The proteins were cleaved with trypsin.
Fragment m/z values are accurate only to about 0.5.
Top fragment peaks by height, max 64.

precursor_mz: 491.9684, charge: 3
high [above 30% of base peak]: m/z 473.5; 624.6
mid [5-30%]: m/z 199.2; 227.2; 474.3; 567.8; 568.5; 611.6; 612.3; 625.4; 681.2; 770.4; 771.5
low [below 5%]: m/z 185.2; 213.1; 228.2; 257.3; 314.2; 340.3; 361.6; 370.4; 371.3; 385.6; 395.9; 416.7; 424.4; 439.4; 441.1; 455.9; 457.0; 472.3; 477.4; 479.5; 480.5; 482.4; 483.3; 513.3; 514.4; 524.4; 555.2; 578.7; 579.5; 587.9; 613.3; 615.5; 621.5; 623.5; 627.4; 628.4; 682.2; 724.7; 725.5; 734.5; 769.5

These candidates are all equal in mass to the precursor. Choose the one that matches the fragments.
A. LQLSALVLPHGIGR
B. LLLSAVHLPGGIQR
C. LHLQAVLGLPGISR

LLLSAVHLPGGIQR (B). Matched fragment ions of the b and y series: 5 for A, 14 for B and 5 for C.

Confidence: almost certain, 99%
Ions assigned:
ion	m/z
y12++	624.6
y4	473.5
y4 13C	474.3
y11++	567.8
b2	227.2
a2	199.2
y13++	681.2
y6	627.4
y10++	524.4
y6 13C	628.4